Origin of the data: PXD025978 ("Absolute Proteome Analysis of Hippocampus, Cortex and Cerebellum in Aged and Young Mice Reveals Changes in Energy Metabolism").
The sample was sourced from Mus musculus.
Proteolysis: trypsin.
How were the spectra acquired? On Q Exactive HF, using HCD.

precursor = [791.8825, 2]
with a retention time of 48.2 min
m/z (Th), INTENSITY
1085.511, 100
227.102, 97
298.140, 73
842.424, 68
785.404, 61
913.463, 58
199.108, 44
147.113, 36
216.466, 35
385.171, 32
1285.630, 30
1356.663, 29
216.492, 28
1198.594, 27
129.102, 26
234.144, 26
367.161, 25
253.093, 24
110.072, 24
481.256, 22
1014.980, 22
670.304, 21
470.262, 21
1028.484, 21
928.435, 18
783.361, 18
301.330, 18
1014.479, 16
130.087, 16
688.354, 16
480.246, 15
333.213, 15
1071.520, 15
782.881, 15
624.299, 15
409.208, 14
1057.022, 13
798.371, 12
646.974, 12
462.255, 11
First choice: PEASLGDAGPPEESVK 0.99
Modifications: none | Elemental formula: C67H107N17O27 | Calculated monoisotopic mass: 1581.7522 Da | Cleavages seen: 12 of 15 | Protein: Eukaryotic peptide chain release factor GTP-binding subunit ERF3B (Gspt2, Q149F3) | Position in protein: 166-181 | Protein's organism: Mus musculus | Neutral mass: 1581.750 Da | Stretches of unproven order: P1-E2, P11-E12, S14-V15
Assigned peaks:
1085.511: y11
227.102: b2
298.140: b3
842.424: y8
785.404: y7
913.463: y9
199.108: a2
147.113: y1
385.171: b4
1285.630: y13
1356.663: y14
1198.594: y12
129.102: y1-H2O
367.161: b4-H2O
670.304: b7
1028.484: y10
130.087: y1-NH3
688.354: y6
480.246: b5-H2O
333.213: y3
782.881: parent-H2O²⁺
462.255: y4